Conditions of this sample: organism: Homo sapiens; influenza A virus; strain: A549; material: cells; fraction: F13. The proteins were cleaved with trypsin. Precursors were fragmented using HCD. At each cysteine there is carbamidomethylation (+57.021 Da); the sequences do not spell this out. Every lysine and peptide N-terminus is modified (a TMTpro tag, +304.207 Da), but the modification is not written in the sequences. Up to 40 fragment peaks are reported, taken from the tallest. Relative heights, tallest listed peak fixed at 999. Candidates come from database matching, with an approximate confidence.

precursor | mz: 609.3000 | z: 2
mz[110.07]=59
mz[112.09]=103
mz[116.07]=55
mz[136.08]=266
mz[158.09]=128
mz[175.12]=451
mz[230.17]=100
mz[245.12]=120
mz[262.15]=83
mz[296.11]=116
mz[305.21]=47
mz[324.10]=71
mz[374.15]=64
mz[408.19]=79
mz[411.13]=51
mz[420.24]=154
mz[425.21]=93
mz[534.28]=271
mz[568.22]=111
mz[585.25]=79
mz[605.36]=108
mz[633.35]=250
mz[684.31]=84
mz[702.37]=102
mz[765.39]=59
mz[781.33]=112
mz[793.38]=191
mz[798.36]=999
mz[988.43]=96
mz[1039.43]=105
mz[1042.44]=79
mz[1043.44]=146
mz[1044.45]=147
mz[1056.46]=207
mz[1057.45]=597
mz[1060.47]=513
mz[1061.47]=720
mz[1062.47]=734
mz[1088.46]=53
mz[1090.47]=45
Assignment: DNVCYSR
How sure: 99%
Close rivals: n/a
Modifications: only the fixed ones
Calculated mass: 1216.5831 Da
Precursor mass error: +1.9 ppm
Explained intensity: 52%
Bonds covered: 6 of 6
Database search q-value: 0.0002
Source protein: Large ribosomal subunit protein mL66 (MRPS18A, Q9NVS2)
Species: Homo sapiens
Precursor neutral mass: 1216.585 Da
Stretches of unproven order: none
Labelled peaks: 175.12 = y(1), 262.15 = y(2), 425.21 = y(3), 585.25 = y(4), 684.31 = y(5), 798.36 = y(6), 420.24 = b(1), 534.28 = b(2), 633.35 = b(3), 793.38 = b(4), 158.09 = y(1)-17, 245.12 = y(2)-17, 408.19 = y(3)-17, 568.22 = y(4)-17, 781.33 = y(6)-17, 605.36 = a(3), 765.39 = a(4), 296.11 = int. CY-28, 324.10 = int. CY, 374.15 = int. NVC, 411.13 = int. CYS, 112.09 = imm R-17, 136.08 = imm Y, 305.21 = tag ion